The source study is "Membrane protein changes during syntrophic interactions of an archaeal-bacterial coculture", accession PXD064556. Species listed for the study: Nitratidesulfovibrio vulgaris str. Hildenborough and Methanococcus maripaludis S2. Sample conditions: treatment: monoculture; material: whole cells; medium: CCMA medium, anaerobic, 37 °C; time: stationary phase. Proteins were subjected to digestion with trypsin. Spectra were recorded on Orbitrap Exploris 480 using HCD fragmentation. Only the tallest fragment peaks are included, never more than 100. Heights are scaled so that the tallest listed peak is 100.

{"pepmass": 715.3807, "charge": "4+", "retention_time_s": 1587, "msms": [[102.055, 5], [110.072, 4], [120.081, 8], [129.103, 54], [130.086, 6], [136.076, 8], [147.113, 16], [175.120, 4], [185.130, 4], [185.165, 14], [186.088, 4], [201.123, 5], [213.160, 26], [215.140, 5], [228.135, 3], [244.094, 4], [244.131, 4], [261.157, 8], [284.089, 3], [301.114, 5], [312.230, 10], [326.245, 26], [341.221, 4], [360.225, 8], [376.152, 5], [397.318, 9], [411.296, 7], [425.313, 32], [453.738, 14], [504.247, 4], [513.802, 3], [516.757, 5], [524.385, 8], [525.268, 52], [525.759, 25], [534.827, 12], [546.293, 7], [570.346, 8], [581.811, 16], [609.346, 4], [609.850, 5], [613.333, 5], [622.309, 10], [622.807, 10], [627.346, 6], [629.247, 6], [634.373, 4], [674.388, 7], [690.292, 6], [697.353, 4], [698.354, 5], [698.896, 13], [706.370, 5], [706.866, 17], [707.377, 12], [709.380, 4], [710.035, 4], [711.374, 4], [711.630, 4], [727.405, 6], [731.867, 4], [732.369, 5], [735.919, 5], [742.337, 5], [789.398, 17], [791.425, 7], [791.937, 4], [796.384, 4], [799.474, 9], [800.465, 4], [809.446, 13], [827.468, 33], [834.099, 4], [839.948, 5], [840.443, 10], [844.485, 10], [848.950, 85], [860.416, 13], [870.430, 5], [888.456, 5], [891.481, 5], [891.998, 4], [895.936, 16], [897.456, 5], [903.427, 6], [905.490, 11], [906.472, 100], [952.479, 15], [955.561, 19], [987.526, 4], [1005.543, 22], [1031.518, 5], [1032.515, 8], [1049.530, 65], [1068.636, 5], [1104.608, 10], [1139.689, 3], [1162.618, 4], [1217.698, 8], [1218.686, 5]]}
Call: ELLRDSIKIAGAEGQDIPYDKADVNK (99%)
Modified residues: none
Formula: C124H204N34O43
Mass error: +4.0 ppm
Matched intensity: 55%
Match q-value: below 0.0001
Protein match: Rhodopsin-like GPCR superfamily:Beta-lactamase-like (MMP0431, Q6M041)
Protein's organism: Methanococcus maripaludis
Fragment ions: b16++ = 848.950, y9 = 1049.530, y1-H2O = 129.103, y9++ = 525.268, b7 = 827.468, b8 = 955.561, y10++ = 581.811, y1 = 147.113, y17++ = 895.936, y8 = 952.479, y16++ = 860.416, b7-H2O = 809.446, b13++ = 698.896, b9++ = 534.827, b17++ = 905.490, b16-NH3++ = 840.443, a7 = 799.474, b10++ = 570.346, y3 = 360.225, y9-NH3 = 1032.515, y2 = 261.157, Y immonium = 136.076, y5 = 546.293, y6 = 674.388, b15++ = 791.425, y1-NH3 = 130.086, b14++ = 727.405, b5 = 627.346, internal-SI = 201.123, a1 = 102.055, internal-GQD = 301.114, b9 = 1068.636, a2 = 215.140, b16-H2O++ = 839.948, y13++ M+1 = 732.369, internal-PYD = 376.152, y9-H2O = 1031.518, y9-NH3++ = 516.757, y14++ = 796.384, b5-H2O = 609.346, b12++ = 634.373, y2-NH3 = 244.131, b6-NH3 = 697.353, internal-IA = 185.130, y13++ = 731.867, internal-GQ = 186.088, y10 = 1162.618, internal-PYDK = 504.247, internal-QD = 244.094, b10 = 1139.689
Likely interfering peptide: LVLVVPPDHELAK [z=2] - b2 = 213.160, b3 = 326.245, b4 = 425.313, b5 = 524.385, y8 = 906.472, y9 = 1005.543, y10 = 1104.608, y11 = 1217.698